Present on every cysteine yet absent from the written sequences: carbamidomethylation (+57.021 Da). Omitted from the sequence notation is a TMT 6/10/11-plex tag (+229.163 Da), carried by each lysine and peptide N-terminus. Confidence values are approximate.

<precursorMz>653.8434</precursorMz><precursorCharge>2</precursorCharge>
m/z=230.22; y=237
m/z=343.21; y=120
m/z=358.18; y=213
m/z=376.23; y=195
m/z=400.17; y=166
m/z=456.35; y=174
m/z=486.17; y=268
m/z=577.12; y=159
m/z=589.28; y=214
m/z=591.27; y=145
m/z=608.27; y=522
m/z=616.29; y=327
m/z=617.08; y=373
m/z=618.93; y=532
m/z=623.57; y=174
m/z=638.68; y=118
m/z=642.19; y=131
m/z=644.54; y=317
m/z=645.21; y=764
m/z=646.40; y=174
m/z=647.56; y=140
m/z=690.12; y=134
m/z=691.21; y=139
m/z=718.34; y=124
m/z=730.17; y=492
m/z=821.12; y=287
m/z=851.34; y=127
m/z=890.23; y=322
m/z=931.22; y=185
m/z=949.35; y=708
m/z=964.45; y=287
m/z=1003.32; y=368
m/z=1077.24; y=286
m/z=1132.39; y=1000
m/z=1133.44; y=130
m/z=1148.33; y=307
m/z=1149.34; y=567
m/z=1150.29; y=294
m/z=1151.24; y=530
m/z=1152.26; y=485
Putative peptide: QQMLCLER (0.99)
Molecular formula: C51[13C]4H96N15[15N]O16S2 | Calculated monoisotopic mass: 1305.6736 Da | Mass error: -1.0 ppm | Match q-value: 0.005 | Protein: Neural proliferation differentiation and control protein 1 (Npdc1, Q64322) | Species: Mus musculus | Measured neutral mass: 1305.672 Da | Stretches of unproven order: none
Explained peaks: 1132.39 is b7 | 949.35 is y7 | 730.17 is b4 | 617.08 is b3 | 1003.32 is b6 | 890.23 is b5 | 644.54 is parent-H2O++ | 821.12 is y6 | 486.17 is b2 | 589.28 is a3 | 358.18 is b1 | 931.22 is y7-H2O | 400.17 is y3-NH3 | 577.12 is y4 | 690.12 is y5 | 1133.44 is b7 M+1

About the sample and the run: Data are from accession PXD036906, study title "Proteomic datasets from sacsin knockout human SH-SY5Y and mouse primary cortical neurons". The biological material was derived from Mus musculus. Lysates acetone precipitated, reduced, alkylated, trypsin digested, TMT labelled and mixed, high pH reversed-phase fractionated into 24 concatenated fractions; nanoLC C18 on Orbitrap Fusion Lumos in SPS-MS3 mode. Digestion of the proteins employed trypsin. The peptide ions were fragmented by CID. Fragment m/z values are accurate only to about 0.5.